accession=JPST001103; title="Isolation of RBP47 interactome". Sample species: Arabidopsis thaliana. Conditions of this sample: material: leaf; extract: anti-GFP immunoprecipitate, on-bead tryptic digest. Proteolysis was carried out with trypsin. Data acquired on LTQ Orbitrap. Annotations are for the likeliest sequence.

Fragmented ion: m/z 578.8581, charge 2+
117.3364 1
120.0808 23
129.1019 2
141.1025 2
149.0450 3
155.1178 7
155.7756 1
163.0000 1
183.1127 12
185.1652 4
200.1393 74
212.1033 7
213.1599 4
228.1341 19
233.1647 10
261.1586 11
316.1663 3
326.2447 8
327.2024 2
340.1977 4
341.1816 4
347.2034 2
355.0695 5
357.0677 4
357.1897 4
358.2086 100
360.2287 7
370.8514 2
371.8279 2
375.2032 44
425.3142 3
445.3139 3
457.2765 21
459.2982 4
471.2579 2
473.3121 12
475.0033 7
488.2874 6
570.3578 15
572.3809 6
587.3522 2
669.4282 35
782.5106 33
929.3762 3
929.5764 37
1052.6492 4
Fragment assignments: 261.1586 (y2 +NK), 358.2086 (y3 +P), 457.2765 (y4 +V), 570.3578 (y5 +L), 669.4282 (y6 +V), 782.5106 (y7 +I), 929.5764 (y8 +F), 228.1341 (b2 +NL), 375.2032 (b3 +F), 488.2874 (b4 +I), 587.3522 (b5 +V), 129.1019 (y1-H2O), 340.1977 (y3-H2O), 341.1816 (y3-NH3), 357.1897 (b3-H2O), 471.2579 (b4-NH3), 200.1393 (a2), 347.2034 (a3), 185.1652 (IV-CO internal), 212.1033 (PN internal), 213.1599 (IV internal), 326.2447 (IVL internal), 360.2287 (FIV internal), 425.3142 (IVLV internal), 473.3121 (LFIV internal), 120.0808 (immonium F)
Likeliest peptide: NLFIVLVPNK
Chance of being right: 0.99
Other contenders: none close
PTMs: none | Chemical formula: C56H93N13O13 | Precursor mass error: +0.1 ppm | Matched intensity: 85% | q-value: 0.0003 | Precursor neutral mass: 1155.702 Da